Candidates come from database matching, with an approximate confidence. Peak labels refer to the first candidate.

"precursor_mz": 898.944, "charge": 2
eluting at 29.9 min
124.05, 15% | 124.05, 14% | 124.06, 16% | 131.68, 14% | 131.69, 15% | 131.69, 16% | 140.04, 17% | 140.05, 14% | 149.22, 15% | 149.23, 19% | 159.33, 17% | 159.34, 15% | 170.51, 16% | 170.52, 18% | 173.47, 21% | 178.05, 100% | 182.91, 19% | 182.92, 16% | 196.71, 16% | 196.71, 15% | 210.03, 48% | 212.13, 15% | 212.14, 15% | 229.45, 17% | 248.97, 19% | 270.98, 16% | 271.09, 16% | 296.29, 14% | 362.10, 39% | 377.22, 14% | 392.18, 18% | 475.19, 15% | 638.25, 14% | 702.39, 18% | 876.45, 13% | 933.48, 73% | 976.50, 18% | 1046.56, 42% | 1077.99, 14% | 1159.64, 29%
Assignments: y3 (377.22), y6 (702.39), y8 (876.45), y9 (933.48), y10 (1046.56), y11 (1159.64), b3 (362.10), b4 (475.19), b5 (638.25), int. DLY (392.18)
Top hit: MDDLYLIGSSPEVMVK
Reliability: almost certain, 99%
Calculated monoisotopic mass: 1795.8736 Da; Share of listed intensity explained: 31%; Bond coverage: 8 of 15; Protein: Anthranilate synthase component 1 (trpE, A0A6G7GKW9); Location: 284-299; Protein's organism: Kuenenia stuttgartiensis; Observed mass: 1795.873 Da; Order taken from the database: M1-D3, P11-V13, M14-K16

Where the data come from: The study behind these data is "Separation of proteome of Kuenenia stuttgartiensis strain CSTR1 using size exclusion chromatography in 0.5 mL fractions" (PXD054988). Species sampled: Candidatus Kuenenia stuttgartensis. Conditions of this sample: run type: fraction series; strain: CSTR1; material: cell extract; extract: size exclusion fraction F18 (0.5 mL); fraction: F18. The digesting enzyme was trypsin. Instrument: Orbitrap Fusion, HCD.